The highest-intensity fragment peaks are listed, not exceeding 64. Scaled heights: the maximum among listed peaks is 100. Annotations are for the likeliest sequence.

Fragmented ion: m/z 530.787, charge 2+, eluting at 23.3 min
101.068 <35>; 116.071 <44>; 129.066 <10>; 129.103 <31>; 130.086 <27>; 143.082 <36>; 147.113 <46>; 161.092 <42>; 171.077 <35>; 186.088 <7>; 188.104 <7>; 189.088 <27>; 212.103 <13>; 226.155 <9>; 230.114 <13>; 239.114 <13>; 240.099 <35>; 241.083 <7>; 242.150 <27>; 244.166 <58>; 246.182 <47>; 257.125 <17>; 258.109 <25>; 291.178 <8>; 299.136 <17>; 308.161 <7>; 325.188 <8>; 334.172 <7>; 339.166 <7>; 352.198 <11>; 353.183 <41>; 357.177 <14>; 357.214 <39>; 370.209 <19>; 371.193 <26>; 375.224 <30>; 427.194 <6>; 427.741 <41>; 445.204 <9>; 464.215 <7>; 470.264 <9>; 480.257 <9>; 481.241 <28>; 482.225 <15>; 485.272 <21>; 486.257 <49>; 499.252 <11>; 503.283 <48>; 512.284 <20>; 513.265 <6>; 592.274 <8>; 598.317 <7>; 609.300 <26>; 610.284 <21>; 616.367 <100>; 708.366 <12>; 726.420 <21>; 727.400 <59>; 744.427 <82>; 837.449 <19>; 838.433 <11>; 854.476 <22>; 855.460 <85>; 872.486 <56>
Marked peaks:
| m/z | ion |
|---|---|
| 147.113 | y1 +K |
| 246.182 | y2 +V |
| 375.224 | y3 +E |
| 503.283 | y4 +Q |
| 616.367 | y5 +L |
| 744.427 | y6 +Q |
| 872.486 | y7 +Q |
| 189.088 | b2 +ST |
| 445.204 | b4 +QQ |
| 129.103 | y1-H2O |
| 130.086 | y1-NH3 |
| 357.214 | y3-H2O |
| 485.272 | y4-H2O |
| 486.257 | y4-NH3 |
| 726.420 | y6-H2O |
| 727.400 | y6-NH3 |
| 854.476 | y7-H2O |
| 855.460 | y7-NH3 |
| 427.741 | y7-H2O++ |
| 171.077 | b2-H2O |
| 299.136 | b3-H2O |
| 427.194 | b4-H2O |
| 161.092 | a2 |
| 212.103 | internal TQ-H2O |
| 230.114 | internal TQ |
| 240.099 | internal QE-H2O |
| 242.150 | internal QL |
| 257.125 | internal QQ |
| 258.109 | internal QE |
| 339.166 | internal QEV-H2O |
| 353.183 | internal LQE-H2O |
| 357.177 | internal QEV |
| 370.209 | internal QQL |
| 371.193 | internal LQE |
| 470.264 | internal LQEV |
| 499.252 | internal QLQE |
Peptide call: STQQLQEVK, probability 99%
PTMs: none | Monoisotopic mass: 1059.5560 Da | Matched intensity: 72% | Backbone bonds with an ion: 7 of 8 | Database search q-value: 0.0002 | Measured neutral mass: 1059.559 Da

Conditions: organism=Homo sapiens. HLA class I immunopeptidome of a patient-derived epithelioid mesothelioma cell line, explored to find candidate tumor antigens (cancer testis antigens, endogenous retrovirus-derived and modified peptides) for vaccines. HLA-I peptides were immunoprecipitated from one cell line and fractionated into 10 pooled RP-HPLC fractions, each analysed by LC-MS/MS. These peptides were analyzed without prior protease digestion. Instrument | Orbitrap Fusion.